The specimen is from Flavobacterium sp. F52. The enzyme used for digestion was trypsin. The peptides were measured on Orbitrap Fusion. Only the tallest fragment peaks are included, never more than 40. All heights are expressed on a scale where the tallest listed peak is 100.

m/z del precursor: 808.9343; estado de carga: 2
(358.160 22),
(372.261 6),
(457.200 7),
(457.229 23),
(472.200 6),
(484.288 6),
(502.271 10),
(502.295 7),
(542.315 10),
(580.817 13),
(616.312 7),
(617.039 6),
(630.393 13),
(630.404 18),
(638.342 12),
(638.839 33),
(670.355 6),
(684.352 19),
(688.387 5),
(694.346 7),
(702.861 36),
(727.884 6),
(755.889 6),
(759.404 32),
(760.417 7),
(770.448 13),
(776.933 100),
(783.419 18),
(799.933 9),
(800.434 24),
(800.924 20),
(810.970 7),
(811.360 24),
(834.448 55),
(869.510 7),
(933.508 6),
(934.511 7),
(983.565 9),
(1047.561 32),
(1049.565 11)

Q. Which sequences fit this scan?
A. VLEDLNVGM(+15.99)KDVIR
Match confidence: high

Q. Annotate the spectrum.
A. 776.933 -> p-CH4SO++ | 834.448 -> y7+ | 702.861 -> y12++ | 759.404 -> y13++ | 1047.561 -> y9+ | 800.434 -> p-NH3++ | 457.229 -> b4+ | 358.160 -> internal LED | 684.352 -> b6+ | 783.419 -> b7+ | 770.448 -> y7-CH4SO+ | 580.817 -> y10++ | 630.393 -> y5+ | 638.342 -> y11++ | 983.565 -> y9-CH4SO+ | 799.933 -> p-H2O++ | 934.511 -> y8+ 13C | 694.346 -> y12-NH3++ | 502.295 -> y4+ | 933.508 -> y8+ | 484.288 -> y4-H2O+ | 472.200 -> internal EDLN

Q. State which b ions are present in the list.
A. b4, b6 and b7.